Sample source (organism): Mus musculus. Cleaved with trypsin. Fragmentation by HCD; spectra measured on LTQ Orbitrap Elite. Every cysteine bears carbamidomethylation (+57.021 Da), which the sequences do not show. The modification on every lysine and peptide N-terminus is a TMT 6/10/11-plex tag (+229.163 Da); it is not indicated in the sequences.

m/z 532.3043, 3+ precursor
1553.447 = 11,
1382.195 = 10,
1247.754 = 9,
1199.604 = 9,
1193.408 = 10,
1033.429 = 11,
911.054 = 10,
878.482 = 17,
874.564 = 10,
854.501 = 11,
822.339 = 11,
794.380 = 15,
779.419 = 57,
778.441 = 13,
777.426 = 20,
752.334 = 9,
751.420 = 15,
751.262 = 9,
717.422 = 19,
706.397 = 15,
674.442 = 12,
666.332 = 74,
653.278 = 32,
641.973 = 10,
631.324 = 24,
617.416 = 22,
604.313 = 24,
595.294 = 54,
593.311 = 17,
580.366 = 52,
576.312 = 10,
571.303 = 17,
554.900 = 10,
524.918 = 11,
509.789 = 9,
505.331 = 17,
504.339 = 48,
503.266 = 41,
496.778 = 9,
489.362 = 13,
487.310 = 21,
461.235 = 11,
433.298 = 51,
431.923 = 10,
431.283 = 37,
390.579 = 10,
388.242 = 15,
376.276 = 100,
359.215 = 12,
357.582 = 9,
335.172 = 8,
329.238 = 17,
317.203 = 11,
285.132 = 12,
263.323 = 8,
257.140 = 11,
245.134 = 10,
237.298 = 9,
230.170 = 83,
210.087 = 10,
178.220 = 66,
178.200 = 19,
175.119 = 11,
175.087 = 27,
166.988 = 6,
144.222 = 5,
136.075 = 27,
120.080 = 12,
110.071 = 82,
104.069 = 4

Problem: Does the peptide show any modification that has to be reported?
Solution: Negative.

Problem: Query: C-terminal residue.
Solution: The residue is lysine (K).

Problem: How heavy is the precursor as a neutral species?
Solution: It is 1593.891 Da, since (m/z − 1.00728) × 3 gives that value.

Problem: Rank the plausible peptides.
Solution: SYDALVHFGK - very strong

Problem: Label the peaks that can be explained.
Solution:
- 110.07: Imm-H
- 120.08: Imm-F
- 136.08: Imm-Y
- 230.17: intact tag
- 317.20: b1
- 359.22: y4++
- 376.28: y1
- 433.30: y2
- 580.37: y3
- 595.29: b3
- 666.33: b4
- 717.42: y4
- 751.42: a5
- 779.42: b5
- 878.48: b6